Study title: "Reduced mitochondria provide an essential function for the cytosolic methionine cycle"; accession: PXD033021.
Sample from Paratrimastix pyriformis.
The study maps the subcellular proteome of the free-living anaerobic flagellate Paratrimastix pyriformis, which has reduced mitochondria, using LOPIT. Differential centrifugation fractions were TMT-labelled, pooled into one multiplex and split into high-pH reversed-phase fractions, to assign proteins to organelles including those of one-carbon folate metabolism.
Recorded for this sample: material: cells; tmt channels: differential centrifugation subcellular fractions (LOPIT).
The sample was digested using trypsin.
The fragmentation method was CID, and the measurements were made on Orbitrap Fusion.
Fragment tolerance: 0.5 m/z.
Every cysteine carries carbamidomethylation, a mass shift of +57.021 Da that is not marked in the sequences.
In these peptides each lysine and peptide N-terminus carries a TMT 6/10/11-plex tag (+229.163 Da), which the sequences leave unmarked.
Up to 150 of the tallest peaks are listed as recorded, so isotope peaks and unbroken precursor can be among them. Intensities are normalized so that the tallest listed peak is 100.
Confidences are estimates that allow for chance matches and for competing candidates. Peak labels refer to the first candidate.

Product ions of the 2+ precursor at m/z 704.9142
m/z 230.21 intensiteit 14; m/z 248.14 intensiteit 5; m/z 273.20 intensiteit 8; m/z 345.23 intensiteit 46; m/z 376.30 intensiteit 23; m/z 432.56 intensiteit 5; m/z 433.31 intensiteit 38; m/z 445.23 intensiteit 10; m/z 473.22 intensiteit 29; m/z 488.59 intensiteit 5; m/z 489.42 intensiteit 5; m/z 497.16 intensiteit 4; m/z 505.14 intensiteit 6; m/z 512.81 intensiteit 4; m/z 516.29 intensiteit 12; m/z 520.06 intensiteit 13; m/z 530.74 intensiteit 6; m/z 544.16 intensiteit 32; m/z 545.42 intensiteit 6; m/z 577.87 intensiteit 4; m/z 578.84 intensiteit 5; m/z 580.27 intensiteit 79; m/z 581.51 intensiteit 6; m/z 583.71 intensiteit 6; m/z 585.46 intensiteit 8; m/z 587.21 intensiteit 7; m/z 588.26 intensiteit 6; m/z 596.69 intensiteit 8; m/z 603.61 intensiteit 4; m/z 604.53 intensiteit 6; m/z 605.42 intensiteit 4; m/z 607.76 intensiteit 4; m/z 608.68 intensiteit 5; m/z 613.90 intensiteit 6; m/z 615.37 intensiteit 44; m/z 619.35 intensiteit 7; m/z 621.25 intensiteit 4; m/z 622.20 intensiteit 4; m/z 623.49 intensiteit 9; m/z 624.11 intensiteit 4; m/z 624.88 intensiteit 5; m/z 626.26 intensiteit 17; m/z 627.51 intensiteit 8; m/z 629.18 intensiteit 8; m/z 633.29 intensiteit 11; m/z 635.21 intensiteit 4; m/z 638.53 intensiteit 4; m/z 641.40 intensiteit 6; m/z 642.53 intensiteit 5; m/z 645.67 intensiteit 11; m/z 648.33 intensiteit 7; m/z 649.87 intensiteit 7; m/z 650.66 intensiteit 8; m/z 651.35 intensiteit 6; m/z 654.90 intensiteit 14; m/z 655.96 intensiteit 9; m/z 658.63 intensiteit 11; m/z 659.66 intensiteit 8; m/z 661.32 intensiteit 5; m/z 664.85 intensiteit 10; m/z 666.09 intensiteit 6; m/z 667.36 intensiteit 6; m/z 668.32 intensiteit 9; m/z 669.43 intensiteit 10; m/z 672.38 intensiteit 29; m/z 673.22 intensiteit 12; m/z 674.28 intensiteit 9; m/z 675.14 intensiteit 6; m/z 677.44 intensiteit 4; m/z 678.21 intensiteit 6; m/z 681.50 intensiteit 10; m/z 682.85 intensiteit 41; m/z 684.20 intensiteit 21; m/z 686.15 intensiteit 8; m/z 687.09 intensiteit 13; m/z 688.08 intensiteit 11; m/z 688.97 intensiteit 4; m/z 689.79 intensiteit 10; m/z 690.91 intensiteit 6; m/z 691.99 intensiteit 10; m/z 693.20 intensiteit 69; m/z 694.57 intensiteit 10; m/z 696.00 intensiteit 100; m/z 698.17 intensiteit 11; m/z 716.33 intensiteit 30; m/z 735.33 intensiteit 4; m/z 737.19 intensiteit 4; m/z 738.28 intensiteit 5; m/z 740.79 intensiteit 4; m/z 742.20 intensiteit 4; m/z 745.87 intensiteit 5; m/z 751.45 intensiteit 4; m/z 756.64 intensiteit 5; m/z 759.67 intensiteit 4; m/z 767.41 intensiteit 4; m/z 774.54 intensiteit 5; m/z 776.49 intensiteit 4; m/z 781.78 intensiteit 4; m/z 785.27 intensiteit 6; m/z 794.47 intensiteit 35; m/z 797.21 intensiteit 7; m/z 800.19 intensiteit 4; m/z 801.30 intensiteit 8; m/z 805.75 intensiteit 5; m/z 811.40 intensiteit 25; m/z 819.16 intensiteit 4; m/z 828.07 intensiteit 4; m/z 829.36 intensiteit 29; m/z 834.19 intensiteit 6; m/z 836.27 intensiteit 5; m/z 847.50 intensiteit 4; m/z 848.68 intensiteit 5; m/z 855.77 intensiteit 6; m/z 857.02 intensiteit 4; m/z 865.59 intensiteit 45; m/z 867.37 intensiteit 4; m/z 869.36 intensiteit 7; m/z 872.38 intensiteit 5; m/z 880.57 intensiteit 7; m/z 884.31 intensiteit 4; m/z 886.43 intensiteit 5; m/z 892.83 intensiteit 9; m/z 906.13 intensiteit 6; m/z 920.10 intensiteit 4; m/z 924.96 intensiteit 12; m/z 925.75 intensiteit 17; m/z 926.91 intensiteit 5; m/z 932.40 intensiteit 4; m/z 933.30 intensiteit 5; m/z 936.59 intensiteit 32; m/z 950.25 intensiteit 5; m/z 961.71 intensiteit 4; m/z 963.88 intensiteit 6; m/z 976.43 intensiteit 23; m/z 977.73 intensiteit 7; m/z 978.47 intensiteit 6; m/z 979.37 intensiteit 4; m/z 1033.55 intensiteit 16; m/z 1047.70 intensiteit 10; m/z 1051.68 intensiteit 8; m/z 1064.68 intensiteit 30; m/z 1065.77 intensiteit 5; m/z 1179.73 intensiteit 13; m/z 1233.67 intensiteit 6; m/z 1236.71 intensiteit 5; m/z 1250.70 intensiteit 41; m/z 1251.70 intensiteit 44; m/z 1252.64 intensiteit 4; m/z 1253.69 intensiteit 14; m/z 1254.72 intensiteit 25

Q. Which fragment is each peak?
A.
376.30: y1+
433.31: y2+
580.27: y3+
693.20: y4+
794.47: y5+
865.59: y6+
936.59: y7+
1064.68: y8+
345.23: b1+
473.22: b2+
544.16: b3+
615.37: b4+
716.33: b5+
829.36: b6+
976.43: b7+
1033.55: b8+
776.49: y5-H2O+
847.50: y6-H2O+
811.40: b6-H2O+
445.23: a2+
516.29: a3+
696.00: precursor-H2O++
1065.77: y8+ isotope

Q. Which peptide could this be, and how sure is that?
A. {"DQAATIFGK": "99%"}